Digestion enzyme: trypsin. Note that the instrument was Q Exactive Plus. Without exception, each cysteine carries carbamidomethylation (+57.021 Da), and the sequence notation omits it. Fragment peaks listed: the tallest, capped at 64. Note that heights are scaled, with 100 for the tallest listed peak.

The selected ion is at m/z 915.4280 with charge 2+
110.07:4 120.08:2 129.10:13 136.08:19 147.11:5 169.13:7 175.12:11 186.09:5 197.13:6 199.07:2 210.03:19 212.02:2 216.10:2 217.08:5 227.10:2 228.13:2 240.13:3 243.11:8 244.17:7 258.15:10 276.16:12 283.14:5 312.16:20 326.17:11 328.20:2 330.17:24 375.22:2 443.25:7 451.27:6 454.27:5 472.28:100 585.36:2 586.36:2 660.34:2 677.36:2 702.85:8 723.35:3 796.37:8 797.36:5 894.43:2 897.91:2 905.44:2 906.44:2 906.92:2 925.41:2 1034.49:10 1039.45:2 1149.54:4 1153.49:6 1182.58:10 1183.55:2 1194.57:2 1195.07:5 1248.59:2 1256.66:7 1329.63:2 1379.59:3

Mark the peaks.
y1 (175.12), y3 (451.27), y5 (677.36), y7 (905.44), y8 (1034.49), y10 (1248.59), y11^2 (702.85), b6 (796.37), b7 (925.41), b8 (1039.45), b9 (1153.49), b11 (1379.59), y5-NH3 (660.34), a2 (283.14), prec-NH3^2 (906.92), imm. F (120.08), imm. Y (136.08), y7 iso1 (906.44)

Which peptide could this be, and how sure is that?
1. YFDRVDENNPEYLR (confidence 0.99)